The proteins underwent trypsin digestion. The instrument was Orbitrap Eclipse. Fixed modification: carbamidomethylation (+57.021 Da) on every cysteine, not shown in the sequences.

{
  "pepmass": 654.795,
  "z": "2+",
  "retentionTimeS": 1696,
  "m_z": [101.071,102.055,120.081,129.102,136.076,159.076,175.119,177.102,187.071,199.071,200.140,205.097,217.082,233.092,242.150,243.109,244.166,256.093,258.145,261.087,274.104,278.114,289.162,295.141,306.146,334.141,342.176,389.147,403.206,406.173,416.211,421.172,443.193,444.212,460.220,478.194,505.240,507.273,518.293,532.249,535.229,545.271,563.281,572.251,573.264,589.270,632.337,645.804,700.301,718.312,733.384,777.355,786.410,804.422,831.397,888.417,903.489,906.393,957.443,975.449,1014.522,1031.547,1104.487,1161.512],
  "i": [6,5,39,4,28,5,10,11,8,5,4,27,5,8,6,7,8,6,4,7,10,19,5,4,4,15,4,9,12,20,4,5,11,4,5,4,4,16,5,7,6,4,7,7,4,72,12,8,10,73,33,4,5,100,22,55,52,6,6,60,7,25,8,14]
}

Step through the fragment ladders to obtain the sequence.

Precursor neutral mass is 1307.575 Da (m/z 654.795, charge state 2+).

y ladder, read from the C-terminal end, beginning with water plus a proton (19.018):
y1 175.119: +156.101 = R
y? 289.162: +114.043 = a mass that would fit N, or G + G
y? 403.206: +114.044 = N
y? 532.249: +129.043 = E
y? 589.270: +57.021 = G
y? 718.312: +129.042 = E
y? 831.397: +113.085 = L/I
y? 888.417: +57.020 = G
y? 975.449: +87.032 = S
y? 1104.487: +129.038 = E
y? 1161.512: +57.025 = G
Mass difference, last y ion to MH+: 147.07 = F

b series, N-terminal end first, starting from the mass of a proton (1.007):
b2 205.097: +204.090 = a gap that fits F + G (order open)
b3 334.141: +129.044 = E
b4 421.172: +87.031 = S
b5 478.194: +57.022 = G
b? 906.393: +428.199 = a gap that this step does not resolve

Partial sequence: FGESGLEGEN<gap 114.043>R. Each L may be isoleucine.

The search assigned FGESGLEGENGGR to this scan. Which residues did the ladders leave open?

- GG: calculated 114.043, observed 114.043
Calculated mass 1307.574 Da; observed 1307.575 Da.

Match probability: 0.99
Peak annotations: 175.119 y1 | 289.162 y3 | 403.206 y4 | 532.249 y5 | 589.270 y6 | 295.141 y6^2 | 718.312 y7 | 831.397 y8 | 888.417 y9 | 975.449 y10 | 1104.487 y11 | 1161.512 y12 | 205.097 b2 | 334.141 b3 | 421.172 b4 | 478.194 b5 | 906.393 b9 | 700.301 y7-H2O | 957.443 y10-H2O | 573.264 b6-H2O | 177.102 a2 | 306.146 a3 | 159.076 int. GE-CO | 187.071 int. GE | 199.071 int. ES-H2O | 217.082 int. ES | 256.093 int. GES-H2O | 258.145 int. SGL | 274.104 int. GES | 102.055 imm. E | 120.081 imm. F